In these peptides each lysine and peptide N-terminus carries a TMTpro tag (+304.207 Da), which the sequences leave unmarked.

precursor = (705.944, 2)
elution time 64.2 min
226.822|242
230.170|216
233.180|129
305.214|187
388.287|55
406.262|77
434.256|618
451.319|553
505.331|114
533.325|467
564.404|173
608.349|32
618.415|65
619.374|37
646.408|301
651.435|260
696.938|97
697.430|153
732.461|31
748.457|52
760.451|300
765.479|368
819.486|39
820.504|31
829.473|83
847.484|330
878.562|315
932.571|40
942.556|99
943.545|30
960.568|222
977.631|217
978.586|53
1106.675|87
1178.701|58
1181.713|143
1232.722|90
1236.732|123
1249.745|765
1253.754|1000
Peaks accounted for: {"tag ion": 305.214, "a1": 406.262, "b1": 434.256, "y1": 451.319, "a2": 505.331, "b2": 533.325, "y2": 564.404, "a3": 618.415, "b3": 646.408, "y3": 651.435, "p-H2O++": 696.938, "p-NH3++": 697.430, "a4": 732.461, "y4-NH3": 748.457, "b4": 760.451, "y4": 765.479, "a5": 819.486, "b5-H2O": 829.473, "b5": 847.484, "y5": 878.562, "a6": 932.571, "b6-H2O": 942.556, "b6-NH3": 943.545, "b6": 960.568, "y6": 977.631}
Candidate peptides:
* EVLNSLK, 99%
Molecular formula: C51[13C]14H113N11[15N]4O18
Matched intensity: 63%
Bonds covered: 6 of 6
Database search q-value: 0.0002
From protein: Uncharacterized protein (Bd2852, Q6MJC8)
Stretches of unproven order: none

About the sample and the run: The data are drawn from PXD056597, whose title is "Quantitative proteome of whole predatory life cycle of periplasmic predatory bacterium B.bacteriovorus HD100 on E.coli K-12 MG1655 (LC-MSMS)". The biological source of the sample is Bdellovibrio bacteriovorus HD100. Sample details: strain: HD100 and K-12 MG1655; material: cell pellet; genotype: wild type; medium: Ca/HEPES buffer. Enzyme used for proteolysis: trypsin. The instrument was Orbitrap Fusion Lumos.